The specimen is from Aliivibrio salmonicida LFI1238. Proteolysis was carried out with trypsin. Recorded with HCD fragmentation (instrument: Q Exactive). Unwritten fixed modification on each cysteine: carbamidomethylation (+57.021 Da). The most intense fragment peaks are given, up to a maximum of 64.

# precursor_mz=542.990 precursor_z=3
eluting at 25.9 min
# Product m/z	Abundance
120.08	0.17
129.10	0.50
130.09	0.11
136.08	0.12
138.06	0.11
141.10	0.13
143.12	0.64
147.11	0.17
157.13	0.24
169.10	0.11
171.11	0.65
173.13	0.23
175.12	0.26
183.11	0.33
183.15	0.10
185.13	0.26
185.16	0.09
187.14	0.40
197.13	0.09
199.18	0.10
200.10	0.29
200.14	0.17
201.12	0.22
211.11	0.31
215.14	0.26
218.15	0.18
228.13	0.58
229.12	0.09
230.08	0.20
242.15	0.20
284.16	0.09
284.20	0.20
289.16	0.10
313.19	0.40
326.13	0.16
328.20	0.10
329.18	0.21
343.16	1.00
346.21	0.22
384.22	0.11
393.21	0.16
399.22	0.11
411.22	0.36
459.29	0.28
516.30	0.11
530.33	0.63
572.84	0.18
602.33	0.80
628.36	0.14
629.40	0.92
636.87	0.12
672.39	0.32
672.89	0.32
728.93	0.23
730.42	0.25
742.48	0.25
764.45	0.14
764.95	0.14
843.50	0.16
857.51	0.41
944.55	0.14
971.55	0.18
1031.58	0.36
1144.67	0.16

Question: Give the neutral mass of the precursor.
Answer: By the relation M = (m/z − 1.00728) × 3, M is 1625.948 Da.

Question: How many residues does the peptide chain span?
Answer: It has 15 residues.

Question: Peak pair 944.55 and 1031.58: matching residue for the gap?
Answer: The spacing comes out at 87.03. That corresponds to serine (S), residue mass 87.03.

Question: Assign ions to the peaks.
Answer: [(175.12, "y1 +R"), (602.33, "y5"), (730.42, "y6 +K"), (843.50, "y7 +L"), (944.55, "y8 +T"), (1031.58, "y9 +S"), (516.30, "y9²⁺"), (1144.67, "y10 +L"), (572.84, "y10²⁺"), (636.87, "y11²⁺ +Q"), (672.39, "y12²⁺ +A"), (728.93, "y13²⁺ +L"), (764.45, "y14²⁺ +A"), (171.11, "b2 +VA"), (284.20, "b3 +L"), (628.36, "y11-NH3²⁺"), (143.12, "a2"), (313.19, "internal LAQ"), (329.18, "internal QLS"), (384.22, "internal ALAQ"), (672.89, "y12²⁺ iso1"), (764.95, "y14²⁺ iso1")]

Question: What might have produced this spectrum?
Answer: VALAQLSTLKPTQTR [firm, 99%]
Apparently also in the isolation window: LNDIVALQAK, 2+, precursor 542.82. Ions: y1 147.11, y2 218.15, b2 228.13, b3 343.16, y3 346.21, y4 459.29, y5 530.33, y6 629.40, y7 742.48, y8 857.51, y9 971.55